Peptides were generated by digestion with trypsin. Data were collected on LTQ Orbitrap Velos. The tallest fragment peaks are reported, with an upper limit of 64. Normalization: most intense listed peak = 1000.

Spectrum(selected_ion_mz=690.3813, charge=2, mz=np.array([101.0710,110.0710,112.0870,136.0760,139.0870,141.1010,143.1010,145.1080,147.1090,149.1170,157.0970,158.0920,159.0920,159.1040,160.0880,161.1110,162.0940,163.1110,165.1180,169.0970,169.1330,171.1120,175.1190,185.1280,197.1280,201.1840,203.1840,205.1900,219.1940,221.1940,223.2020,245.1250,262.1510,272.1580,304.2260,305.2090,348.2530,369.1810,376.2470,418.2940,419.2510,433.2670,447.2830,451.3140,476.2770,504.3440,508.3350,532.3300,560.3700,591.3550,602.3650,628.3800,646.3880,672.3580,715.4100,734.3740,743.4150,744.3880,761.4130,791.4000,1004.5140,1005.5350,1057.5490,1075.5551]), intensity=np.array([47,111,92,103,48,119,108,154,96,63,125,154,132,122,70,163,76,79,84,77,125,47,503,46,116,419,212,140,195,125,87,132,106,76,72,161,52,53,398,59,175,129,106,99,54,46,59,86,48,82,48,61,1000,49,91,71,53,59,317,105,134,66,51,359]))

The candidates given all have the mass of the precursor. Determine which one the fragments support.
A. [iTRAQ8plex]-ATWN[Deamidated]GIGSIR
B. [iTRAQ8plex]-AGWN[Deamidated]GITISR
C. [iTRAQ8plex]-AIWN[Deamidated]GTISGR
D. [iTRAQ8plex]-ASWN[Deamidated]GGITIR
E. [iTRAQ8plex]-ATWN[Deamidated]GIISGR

It is B, [iTRAQ8plex]-AGWN[Deamidated]GITISR.

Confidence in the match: very high, 99%
Interpreted peaks:
| m/z | ion |
|---|---|
| 175.12 | y1 |
| 262.15 | y2 |
| 476.28 | y4 |
| 646.39 | y6 |
| 761.41 | y7 |
| 1004.51 | y9 |
| 376.25 | b1 |
| 433.27 | b2 |
| 734.37 | b4 |
| 791.40 | b5 |
| 1005.54 | b7 |
| 158.09 | y1-NH3 |
| 245.13 | y2-NH3 |
| 628.38 | y6-H2O |
| 743.42 | y7-H2O |
| 744.39 | y7-NH3 |
| 348.25 | a1 |
| 591.36 | a3 |
| 171.11 | internal GI |
| 272.16 | internal GIT |
| 112.09 | imm R-NH3 |
| 159.09 | imm W |